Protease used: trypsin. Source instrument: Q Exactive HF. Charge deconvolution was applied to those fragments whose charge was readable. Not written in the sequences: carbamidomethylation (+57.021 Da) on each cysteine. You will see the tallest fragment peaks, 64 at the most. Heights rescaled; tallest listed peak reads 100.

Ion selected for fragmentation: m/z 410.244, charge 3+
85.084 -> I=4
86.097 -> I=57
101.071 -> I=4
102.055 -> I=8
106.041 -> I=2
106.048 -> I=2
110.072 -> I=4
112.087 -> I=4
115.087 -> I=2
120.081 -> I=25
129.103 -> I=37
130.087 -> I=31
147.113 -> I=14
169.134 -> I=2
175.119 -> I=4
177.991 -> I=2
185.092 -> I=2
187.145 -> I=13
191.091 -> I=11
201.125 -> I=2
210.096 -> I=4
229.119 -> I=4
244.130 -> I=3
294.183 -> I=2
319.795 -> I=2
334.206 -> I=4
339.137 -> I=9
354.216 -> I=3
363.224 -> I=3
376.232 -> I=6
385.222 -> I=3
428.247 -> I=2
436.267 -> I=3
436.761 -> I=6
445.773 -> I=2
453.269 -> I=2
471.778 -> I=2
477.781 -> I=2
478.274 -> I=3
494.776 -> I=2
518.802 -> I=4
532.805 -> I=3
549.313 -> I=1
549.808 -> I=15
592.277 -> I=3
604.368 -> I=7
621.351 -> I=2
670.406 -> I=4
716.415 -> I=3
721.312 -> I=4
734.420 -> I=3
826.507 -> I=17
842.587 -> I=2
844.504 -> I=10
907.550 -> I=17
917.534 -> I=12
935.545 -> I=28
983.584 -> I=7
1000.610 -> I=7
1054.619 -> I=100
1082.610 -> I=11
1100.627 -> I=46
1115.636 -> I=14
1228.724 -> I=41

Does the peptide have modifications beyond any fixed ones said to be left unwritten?
No, there is none to report.

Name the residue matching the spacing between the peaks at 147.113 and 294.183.
A gap of 147.070 fits phenylalanine (F), residue mass 147.068.

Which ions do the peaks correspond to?
mz,ion
86.097,Imm-L/I
112.087,Imm-R-NH3
120.081,Imm-F
129.103,y1-H2O
130.087,y1-NH3
147.113,y1
185.092,internal-PS
201.125,a2
229.119,b2
294.183,y2
334.206,y8+++
376.232,b6++
385.222,b3
532.805,b9-H2O++
549.313,y9-H2O++
549.808,y9-NH3++
844.504,y7
907.550,a8
917.534,b8-H2O
935.545,b8
983.584,y8-NH3
1000.610,y8
1054.619,a9
1082.610,b9
1115.636,y9
1228.724,precursor

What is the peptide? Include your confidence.
IDRPLRPSFK
Confidence in the match: 99%